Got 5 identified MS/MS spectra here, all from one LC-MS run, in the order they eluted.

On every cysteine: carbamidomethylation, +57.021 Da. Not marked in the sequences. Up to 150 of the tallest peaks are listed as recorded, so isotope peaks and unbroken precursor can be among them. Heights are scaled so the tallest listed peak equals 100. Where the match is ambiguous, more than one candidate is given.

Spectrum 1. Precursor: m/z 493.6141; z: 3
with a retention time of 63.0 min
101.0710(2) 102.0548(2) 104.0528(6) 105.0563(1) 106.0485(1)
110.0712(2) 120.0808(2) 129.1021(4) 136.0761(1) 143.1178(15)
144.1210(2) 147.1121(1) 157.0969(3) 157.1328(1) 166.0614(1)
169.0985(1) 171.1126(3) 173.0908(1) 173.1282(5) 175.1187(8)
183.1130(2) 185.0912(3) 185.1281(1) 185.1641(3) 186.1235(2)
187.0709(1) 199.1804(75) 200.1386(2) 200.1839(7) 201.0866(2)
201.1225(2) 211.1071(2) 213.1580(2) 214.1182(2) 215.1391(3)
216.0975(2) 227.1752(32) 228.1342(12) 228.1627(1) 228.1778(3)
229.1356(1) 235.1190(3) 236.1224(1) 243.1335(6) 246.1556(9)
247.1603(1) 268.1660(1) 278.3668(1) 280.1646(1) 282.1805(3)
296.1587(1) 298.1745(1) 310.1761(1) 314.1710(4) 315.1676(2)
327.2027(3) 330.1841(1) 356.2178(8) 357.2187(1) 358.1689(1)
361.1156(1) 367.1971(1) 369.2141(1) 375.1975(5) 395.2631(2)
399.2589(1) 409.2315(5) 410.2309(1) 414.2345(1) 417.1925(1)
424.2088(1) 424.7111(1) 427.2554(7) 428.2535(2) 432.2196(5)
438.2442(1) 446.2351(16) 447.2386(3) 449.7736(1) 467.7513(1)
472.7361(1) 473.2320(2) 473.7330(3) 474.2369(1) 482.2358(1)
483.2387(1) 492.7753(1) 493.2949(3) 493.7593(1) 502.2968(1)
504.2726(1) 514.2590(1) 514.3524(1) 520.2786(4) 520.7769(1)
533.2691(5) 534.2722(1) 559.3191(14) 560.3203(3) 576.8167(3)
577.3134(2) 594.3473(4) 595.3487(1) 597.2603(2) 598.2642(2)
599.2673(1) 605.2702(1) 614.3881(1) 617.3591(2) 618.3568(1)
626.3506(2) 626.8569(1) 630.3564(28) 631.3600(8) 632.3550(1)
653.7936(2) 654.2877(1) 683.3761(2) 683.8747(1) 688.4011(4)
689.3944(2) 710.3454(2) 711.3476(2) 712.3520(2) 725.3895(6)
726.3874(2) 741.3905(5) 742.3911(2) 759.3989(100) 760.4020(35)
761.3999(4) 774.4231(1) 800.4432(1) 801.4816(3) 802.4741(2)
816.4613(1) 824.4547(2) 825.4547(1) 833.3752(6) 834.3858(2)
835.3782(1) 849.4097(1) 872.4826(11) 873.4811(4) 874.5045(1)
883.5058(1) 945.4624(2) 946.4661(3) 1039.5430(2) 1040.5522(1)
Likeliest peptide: LNVLSQVMGKPHR - probable, 90%
Formula: C64H111N21O17S
Ions assigned:
ion	m/z
imm Q	101.0710
imm M	104.0528
imm M M+1	105.0563
imm H	110.0712
y1+	175.1187
a2+	200.1386
b2-NH3+	211.1071
b2+	228.1342
b2+ M+1	229.1356
b3-NH3+	310.1761
b3+	327.2027
y3+	409.2315
y3+ M+1	410.2309
y9++	520.2786
y9++ M+1	520.7769
y10++	576.8167
y10++ M+1	577.3134
y5+	594.3473
y5+ M+1	595.3487
y11++	626.3506
y11++ M+1	626.8569
y12++	683.3761
y12++ M+1	683.8747
y6+	725.3895
y6+ M+1	726.3874
y7+	824.4547
y7+ M+1	825.4547
y9+	1039.5430
y9+ M+1	1040.5522
Likely also present: IIEAIAEAR/2 at m/z 493.29, with b2+ 227.1752, y2+ 246.1556, b3+ 356.2178, y3+ 375.1975, b4+ 427.2554, y4+ 446.2351, y5+ 559.3191, y6+ 630.3564, y7+ 759.3989, y8+ 872.4826

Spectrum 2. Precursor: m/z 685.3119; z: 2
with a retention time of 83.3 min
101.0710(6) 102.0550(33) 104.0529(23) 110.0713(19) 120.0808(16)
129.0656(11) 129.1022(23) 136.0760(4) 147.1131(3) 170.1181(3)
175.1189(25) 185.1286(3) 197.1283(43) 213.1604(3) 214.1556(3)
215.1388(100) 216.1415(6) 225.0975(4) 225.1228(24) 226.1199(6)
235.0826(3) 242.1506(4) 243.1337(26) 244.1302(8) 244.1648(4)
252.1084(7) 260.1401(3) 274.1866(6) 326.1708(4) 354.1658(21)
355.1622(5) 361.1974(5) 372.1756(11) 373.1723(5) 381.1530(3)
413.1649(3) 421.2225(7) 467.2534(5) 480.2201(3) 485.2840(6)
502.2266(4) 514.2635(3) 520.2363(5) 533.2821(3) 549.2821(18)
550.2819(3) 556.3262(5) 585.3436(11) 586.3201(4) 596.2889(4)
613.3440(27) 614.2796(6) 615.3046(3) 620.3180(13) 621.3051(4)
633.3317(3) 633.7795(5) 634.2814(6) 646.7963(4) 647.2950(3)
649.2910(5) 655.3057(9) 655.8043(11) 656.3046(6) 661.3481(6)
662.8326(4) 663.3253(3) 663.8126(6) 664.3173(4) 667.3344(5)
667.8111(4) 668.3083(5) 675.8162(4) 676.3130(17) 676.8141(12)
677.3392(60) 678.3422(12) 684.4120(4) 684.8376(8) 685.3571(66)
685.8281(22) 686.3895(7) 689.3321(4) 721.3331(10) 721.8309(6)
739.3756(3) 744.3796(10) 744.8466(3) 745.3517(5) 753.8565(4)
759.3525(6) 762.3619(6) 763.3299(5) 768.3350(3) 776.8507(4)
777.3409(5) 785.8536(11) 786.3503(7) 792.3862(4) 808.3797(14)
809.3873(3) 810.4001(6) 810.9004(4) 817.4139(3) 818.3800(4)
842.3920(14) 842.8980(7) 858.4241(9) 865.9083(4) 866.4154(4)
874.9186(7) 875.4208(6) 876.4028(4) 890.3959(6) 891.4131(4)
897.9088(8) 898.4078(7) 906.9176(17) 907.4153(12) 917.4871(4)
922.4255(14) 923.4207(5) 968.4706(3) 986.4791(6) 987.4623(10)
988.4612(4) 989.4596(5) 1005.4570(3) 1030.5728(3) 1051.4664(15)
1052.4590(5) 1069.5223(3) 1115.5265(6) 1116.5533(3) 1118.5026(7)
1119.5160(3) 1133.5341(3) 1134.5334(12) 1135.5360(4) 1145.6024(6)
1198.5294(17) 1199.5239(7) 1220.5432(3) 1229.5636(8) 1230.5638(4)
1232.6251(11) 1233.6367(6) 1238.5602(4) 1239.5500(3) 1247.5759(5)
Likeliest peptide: NHEVMPWDWR - probable, 90%
Formula: C62H84N18O16S
Ions assigned:
ion	m/z
imm E	102.0550
imm M	104.0529
imm H	110.0713
y1+	175.1189
b2-NH3+	235.0826
b2+	252.1084
y2+	361.1974
b3+	381.1530
b4+	480.2201
precursor-H2O++	676.3130
precursor-H2O++ M+1	676.8141
y5+	759.3525
y6+	890.3959
y7+	989.4596
y8+	1118.5026
Likely also present: EIELEDKFENMGAQM[Oxidation]VR/3 at m/z 685.66, with b2+ 243.1337, y2+ 274.1866, b3+ 372.1756, y3+ 421.2225, y4+ 549.2821, y5+ 620.3180, y6+ 677.3392, y7+ 808.3797, y8+ 922.4255, y9+ 1051.4664, b9+ 1133.5341, y10+ 1198.5294, b10+ 1247.5759

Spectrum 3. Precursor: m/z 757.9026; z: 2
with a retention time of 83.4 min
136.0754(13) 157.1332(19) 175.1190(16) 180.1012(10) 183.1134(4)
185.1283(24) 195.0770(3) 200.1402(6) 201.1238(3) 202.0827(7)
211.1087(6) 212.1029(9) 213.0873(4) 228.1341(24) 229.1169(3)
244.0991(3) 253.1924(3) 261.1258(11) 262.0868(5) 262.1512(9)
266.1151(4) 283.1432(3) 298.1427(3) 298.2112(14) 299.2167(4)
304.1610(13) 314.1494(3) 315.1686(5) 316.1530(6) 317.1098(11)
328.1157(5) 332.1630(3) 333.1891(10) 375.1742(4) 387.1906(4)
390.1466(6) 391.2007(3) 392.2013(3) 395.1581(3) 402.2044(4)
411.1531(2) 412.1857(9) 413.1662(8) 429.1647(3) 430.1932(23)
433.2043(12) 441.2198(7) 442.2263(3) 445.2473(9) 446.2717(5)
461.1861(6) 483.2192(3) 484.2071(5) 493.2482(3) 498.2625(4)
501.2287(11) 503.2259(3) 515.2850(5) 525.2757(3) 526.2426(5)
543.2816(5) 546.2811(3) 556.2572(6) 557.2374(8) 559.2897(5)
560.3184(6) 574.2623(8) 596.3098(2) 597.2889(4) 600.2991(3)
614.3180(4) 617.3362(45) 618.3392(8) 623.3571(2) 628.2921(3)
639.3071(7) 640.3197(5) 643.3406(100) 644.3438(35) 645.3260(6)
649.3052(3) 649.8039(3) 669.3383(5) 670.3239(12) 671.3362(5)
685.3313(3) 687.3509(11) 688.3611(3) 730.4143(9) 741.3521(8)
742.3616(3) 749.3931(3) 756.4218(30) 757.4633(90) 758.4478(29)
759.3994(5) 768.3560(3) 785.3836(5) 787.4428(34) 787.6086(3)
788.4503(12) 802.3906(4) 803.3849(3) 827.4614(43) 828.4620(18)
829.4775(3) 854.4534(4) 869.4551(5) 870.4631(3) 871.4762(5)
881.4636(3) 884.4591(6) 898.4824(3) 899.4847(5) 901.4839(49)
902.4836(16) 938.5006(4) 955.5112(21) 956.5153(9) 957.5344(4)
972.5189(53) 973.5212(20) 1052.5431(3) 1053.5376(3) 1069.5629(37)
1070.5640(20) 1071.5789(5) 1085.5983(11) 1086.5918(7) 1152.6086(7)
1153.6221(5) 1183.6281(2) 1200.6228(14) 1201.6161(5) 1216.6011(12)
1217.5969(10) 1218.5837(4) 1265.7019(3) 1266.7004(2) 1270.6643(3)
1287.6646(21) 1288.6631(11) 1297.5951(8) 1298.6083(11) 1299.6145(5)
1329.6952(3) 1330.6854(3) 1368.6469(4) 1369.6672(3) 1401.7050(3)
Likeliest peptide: INSDLANGIGNLASR - confident, 99%
Formula: C62H107N21O23
Ions assigned:
ion	m/z
y1+	175.1190
a2+	200.1402
int. DL-CO	201.1238
int. NS	202.0827
b2-NH3+	211.1087
b2+	228.1341
int. DL	229.1169
y2+	262.1512
b3-NH3+	298.1427
b3+	315.1686
int. SDL	316.1530
int. NSD	317.1098
y3+	333.1891
int. SDLA	387.1906
b4-H2O+	412.1857
b4-NH3+	413.1662
b4+	430.1932
y4+	446.2717
a5+	515.2850
b5-H2O+	525.2757
b5-NH3+	526.2426
b5+	543.2816
y5+	560.3184
b6-H2O+	596.3098
b6-NH3+	597.2889
b6+	614.3180
y6+	617.3362
y6+ M+1	618.3392
y7+	730.4143
precursor-NH3++	749.3931
b8-NH3+	768.3560
b8+	785.3836
y8+	787.4428
y8+ M+1	788.4503
y9-NH3+	884.4591
y9+	901.4839
y9+ M+1	902.4836
y10-NH3+	955.5112
y10-NH3+ M+1	956.5153
y10+	972.5189
y10+ M+1	973.5212
y11+	1085.5983
y12+	1200.6228
y12+ M+1	1201.6161
y13+	1287.6646
y13+ M+1	1288.6631
y14+	1401.7050
Likely also present: AIIM[Oxidation]NQALPIEER/2 at m/z 757.40, with b2+ 185.1283, b3+ 298.2112, y2+ 304.1610, y3+ 433.2043, b4+ 445.2473, b5+ 559.2897, y5+ 643.3406, b6+ 687.3509, y6+ 756.4218, y7+ 827.4614, b8+ 871.4762, y9+ 1069.5629, y10+ 1216.6011

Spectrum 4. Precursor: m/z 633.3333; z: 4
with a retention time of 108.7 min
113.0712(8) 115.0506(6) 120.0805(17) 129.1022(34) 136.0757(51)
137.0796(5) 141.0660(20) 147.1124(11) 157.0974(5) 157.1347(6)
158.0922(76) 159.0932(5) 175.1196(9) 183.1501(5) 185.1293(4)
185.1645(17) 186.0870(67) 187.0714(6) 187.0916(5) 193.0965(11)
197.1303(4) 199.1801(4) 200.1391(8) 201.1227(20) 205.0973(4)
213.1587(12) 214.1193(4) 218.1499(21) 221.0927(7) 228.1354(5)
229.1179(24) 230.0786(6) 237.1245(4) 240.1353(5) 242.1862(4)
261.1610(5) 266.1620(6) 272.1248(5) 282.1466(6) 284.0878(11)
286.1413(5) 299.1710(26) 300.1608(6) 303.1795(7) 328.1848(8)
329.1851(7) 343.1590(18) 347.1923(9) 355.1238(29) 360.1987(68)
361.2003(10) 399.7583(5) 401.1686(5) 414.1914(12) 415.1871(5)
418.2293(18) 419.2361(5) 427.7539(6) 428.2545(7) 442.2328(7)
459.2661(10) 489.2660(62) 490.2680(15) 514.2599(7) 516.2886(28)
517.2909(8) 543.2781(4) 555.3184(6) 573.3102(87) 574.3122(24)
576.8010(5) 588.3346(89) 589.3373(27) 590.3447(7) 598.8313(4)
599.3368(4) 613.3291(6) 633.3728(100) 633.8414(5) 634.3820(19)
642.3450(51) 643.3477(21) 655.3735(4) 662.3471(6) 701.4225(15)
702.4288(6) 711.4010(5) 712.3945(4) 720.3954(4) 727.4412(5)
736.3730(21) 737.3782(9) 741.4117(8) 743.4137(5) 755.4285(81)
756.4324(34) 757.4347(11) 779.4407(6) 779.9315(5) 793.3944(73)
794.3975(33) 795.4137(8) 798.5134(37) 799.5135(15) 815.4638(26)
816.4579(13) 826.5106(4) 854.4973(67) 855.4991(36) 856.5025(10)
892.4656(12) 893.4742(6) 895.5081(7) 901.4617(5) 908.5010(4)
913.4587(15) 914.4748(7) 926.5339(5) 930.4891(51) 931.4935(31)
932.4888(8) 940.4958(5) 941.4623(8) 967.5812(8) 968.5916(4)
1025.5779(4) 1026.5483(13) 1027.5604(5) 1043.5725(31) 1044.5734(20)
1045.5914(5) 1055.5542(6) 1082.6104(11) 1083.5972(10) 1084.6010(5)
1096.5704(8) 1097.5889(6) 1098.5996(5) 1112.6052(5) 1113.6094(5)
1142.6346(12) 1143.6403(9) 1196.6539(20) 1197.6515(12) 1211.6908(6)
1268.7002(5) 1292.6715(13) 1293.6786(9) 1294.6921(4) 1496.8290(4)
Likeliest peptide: NAIDLGEFIHKPVGFVGYGGVGGAR - confident, 99%
Formula: C116H176N32O32
Ions assigned:
ion	m/z
imm F	120.0805
imm Y	136.0757
imm Y M+1	137.0796
a2+	158.0922
y1+	175.1196
b2+	186.0870
b2+ M+1	187.0916
int. GGV	214.1193
b3-NH3+	282.1466
int. DLG	286.1413
b3+	299.1710
y3+	303.1795
y4+	360.1987
y4+ M+1	361.2003
y5+	459.2661
y6+	516.2886
y6+ M+1	517.2909
y7+	573.3102
y7+ M+1	574.3122
y8+	736.3730
y8+ M+1	737.3782
y9+	793.3944
y9+ M+1	794.3975
y10+	892.4656
y10+ M+1	893.4742
y14+	1292.6715
y14+ M+1	1293.6786
y14+ M+2	1294.6921
Likely also present: IKADDVIVIDNLVAAEAK/3 at m/z 633.03, with y1+ 147.1124, y2+ 218.1499, b2+ 242.1862, y3+ 347.1923, y4+ 418.2293, y5+ 489.2660, b5+ 543.2781, y6+ 588.3346, b6+ 642.3450, y7+ 701.4225, b7+ 755.4285, y8+ 815.4638, b8+ 854.4973, y9+ 930.4891, b9+ 967.5812, y10+ 1043.5725, b10+ 1082.6104, y11+ 1142.6346, b11+ 1196.6539

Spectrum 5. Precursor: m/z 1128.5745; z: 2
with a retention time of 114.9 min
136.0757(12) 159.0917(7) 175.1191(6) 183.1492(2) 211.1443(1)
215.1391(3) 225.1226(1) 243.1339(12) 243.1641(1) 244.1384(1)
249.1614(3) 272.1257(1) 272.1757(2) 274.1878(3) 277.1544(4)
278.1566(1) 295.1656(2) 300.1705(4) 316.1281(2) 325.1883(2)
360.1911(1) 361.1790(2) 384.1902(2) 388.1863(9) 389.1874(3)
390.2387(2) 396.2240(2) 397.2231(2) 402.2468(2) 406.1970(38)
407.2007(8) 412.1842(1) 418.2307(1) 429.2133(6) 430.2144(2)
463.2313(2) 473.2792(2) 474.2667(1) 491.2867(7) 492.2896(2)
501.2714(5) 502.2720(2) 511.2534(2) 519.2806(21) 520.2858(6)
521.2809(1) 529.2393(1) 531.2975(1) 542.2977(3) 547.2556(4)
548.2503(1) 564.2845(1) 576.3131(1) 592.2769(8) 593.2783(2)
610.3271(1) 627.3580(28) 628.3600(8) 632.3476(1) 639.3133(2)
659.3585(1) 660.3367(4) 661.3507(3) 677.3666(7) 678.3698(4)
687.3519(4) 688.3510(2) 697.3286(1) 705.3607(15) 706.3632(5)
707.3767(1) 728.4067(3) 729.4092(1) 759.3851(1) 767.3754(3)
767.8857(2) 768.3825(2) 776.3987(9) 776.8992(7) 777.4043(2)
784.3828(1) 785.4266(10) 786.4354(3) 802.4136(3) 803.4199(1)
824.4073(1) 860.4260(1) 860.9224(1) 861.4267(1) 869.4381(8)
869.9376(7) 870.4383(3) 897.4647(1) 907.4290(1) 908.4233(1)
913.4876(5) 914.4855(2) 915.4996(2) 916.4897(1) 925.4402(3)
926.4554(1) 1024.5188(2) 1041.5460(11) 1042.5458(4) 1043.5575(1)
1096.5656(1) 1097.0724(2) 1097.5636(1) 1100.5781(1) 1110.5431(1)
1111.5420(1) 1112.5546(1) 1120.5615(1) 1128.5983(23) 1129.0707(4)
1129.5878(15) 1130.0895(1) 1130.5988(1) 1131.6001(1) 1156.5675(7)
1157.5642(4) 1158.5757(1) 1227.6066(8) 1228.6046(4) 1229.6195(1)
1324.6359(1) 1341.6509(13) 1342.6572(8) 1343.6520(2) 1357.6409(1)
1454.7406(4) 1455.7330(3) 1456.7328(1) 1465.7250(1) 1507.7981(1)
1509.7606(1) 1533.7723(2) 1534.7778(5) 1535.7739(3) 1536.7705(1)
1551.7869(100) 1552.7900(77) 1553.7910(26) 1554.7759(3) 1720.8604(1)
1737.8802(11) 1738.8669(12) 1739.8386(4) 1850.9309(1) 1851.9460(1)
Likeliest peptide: ELYLWPINADQQGTPQQVR - confident, 99%
Formula: C101H154N28O31
Ions assigned:
ion	m/z
imm Y	136.0757
imm W	159.0917
y1+	175.1191
int. PI-CO	183.1492
int. PI	211.1443
a2+	215.1391
b2-H2O+	225.1226
b2+	243.1339
b2+ M+1	244.1384
int. LY-CO	249.1614
int. LW-CO	272.1757
y2+	274.1878
int. LY	277.1544
int. LY M+1	278.1566
int. LW	300.1705
int. PIN	325.1883
int. QGTP	384.1902
b3-H2O+	388.1863
b3-H2O+ M+1	389.1874
int. LYL	390.2387
int. PINA	396.2240
int. LWP	397.2231
y3+	402.2468
b3+	406.1970
b3+ M+1	407.2007
int. YLW	463.2313
a4+	491.2867
a4+ M+1	492.2896
b4-H2O+	501.2714
b4-H2O+ M+1	502.2720
int. PINAD	511.2534
b4+	519.2806
b4+ M+1	520.2858
y9++	521.2809
y5-NH3+	610.3271
y5+	627.3580
y5+ M+1	628.3600
int. PINADQ	639.3133
a5+	677.3666
a5+ M+1	678.3698
b5-H2O+	687.3519
b5-H2O+ M+1	688.3510
b5+	705.3607
b5+ M+1	706.3632
y6+	728.4067
y6+ M+1	729.4092
y14++	776.3987
y14++ M+1	776.8992
y14++ M+2	777.4043
y7+	785.4266
y7+ M+1	786.4354
b6+	802.4136
b6+ M+1	803.4199
y15-H2O++	860.4260
y15-NH3++	860.9224
y15-NH3++ M+1	861.4267
y15++	869.4381
y15++ M+1	869.9376
y15++ M+2	870.4383
y8+	913.4876
y8+ M+1	914.4855
y9-NH3+	1024.5188
y9+	1041.5460
y9+ M+1	1042.5458
y9+ M+2	1043.5575
b9+	1100.5781
y10+	1156.5675
y10+ M+1	1157.5642
y10+ M+2	1158.5757
y11+	1227.6066
y11+ M+1	1228.6046
y12-NH3+	1324.6359
y12+	1341.6509
y12+ M+1	1342.6572
y12+ M+2	1343.6520
y13+	1454.7406
y13+ M+1	1455.7330
y13+ M+2	1456.7328
y14-H2O+	1533.7723
y14+	1551.7869
y14+ M+1	1552.7900
y14+ M+2	1553.7910
y15+	1737.8802

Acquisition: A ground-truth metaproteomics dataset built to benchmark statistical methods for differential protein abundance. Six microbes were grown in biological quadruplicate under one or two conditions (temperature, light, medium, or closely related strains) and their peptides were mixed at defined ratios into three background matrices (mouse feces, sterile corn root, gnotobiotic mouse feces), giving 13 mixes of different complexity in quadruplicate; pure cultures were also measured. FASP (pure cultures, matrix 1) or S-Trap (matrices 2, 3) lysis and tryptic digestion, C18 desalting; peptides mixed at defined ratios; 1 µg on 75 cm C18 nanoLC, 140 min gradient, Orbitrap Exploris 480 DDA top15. Protease for the digest: trypsin. How were the spectra acquired? On Orbitrap Exploris 480, using HCD.